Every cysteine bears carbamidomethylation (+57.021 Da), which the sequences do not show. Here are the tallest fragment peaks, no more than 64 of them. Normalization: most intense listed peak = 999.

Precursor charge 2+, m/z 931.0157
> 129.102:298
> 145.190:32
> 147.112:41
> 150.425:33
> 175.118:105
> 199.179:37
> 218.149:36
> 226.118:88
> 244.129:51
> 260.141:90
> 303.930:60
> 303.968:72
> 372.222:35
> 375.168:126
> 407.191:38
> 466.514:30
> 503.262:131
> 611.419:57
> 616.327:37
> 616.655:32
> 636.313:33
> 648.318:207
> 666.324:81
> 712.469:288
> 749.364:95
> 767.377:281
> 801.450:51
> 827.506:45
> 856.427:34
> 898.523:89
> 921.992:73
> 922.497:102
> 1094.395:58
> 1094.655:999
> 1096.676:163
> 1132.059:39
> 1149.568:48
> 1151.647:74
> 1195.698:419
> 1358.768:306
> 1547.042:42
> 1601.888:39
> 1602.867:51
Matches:
1) MKDKYTPVADTPILIR (prob. 99%)
Modifications: none
Theoretical neutral mass: 1860.0179 Da
Precursor mass error: -0.6 ppm
From protein: Nebulin (Neb, A0A571BF58)
Observed mass: 1860.017 Da
Order taken from the database: M1-K2, P7-V8, P12-I15
Fragment matches: 175.118 = y1 | 244.129 = int. KD | 260.141 = b2 | 372.222 = int. KDK | 375.168 = b3 | 407.191 = int. DKY | 503.262 = b4 | 611.419 = y5 | 648.318 = b5-H2O | 666.324 = b5 | 712.469 = y6 | 749.364 = b6-H2O | 767.377 = b6 | 801.450 = y14(2+) | 827.506 = y7 | 898.523 = y8 | 922.497 = p-NH3(2+) | 1094.655 = y10 | 1149.568 = b10 | 1195.698 = y11 | 1358.768 = y12 | 1601.888 = y14

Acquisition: The origin of the sample is Mus musculus. Proteins were proteolysed with trypsin. Spectra from Q Exactive HF, fragmentation method HCD.